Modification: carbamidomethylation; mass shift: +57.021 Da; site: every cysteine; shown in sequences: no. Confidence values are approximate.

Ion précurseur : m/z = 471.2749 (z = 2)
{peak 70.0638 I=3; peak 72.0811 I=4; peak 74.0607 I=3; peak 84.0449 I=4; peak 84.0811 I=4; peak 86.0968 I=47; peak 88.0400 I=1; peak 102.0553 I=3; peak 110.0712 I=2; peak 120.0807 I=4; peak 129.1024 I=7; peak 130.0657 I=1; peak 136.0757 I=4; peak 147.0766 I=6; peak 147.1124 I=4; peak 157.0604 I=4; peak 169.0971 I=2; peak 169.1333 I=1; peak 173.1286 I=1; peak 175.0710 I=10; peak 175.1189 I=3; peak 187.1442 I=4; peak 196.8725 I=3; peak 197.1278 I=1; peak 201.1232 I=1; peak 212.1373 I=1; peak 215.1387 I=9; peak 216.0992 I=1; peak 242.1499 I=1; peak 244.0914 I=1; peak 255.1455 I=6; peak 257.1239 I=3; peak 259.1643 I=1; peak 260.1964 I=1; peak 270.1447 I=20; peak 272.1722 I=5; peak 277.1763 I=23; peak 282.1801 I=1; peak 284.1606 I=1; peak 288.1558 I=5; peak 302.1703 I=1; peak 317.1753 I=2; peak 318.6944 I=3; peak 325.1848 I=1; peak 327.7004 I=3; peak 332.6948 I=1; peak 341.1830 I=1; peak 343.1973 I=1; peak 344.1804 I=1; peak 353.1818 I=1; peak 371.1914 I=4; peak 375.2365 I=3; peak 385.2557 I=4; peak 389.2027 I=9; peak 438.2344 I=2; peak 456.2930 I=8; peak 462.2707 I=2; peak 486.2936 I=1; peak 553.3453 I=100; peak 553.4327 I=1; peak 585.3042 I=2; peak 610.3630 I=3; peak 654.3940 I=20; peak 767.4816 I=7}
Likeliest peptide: SSLTPALPR (firm, 99%)
Modified residues: none; Elemental formula: C41H72N12O13; Theoretical neutral mass: 940.5342 Da; Mass error: +1.1 ppm; Share of listed intensity explained: 82%; Protein's organism: Sordaria macrospora; Residues the ladder does not order: none
Ion assignments:
y5: 553.3453
imm(L/I): 86.0968
y5++: 277.1763
y6: 654.3940
b3-H2O: 270.1447
b2: 175.0710
b4: 389.2027
int LT: 215.1387
y4: 456.2930
y7: 767.4816
y2-NH3: 255.1455
a2: 147.0766
b3: 288.1558
y2: 272.1722
b4-H2O: 371.1914
b2-H2O: 157.0604
int LT-CO: 187.1442
y3: 385.2557
y6++: 327.7004
y6-H2O++: 318.6944
imm(P): 70.0638
y7-H2O++: 375.2365
y1: 175.1189
imm(T): 74.0607
int PA: 169.0971
precursor-H2O++: 462.2707
int SLT: 302.1703
int SLT-H2O: 284.1606
int SL: 201.1232
int LT-H2O: 197.1278
int SL-CO: 173.1286
int PAL: 282.1801

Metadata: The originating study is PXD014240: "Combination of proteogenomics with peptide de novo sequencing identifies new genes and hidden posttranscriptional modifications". This sample is of Sordaria macrospora origin. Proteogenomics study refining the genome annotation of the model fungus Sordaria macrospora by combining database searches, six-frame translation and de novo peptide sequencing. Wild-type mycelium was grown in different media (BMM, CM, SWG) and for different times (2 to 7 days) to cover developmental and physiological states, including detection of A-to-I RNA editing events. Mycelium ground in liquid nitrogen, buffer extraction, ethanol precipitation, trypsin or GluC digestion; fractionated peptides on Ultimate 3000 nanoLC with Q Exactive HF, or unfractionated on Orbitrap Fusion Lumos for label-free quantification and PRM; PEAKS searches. Sample details: strain: R19027 (wild type); genotype: wild type; genome: PRJNA391581; material: mycelium; time: 7 days; medium: BMM liquid medium; method: trypsin digestion, pH 8. enzyme=trypsin.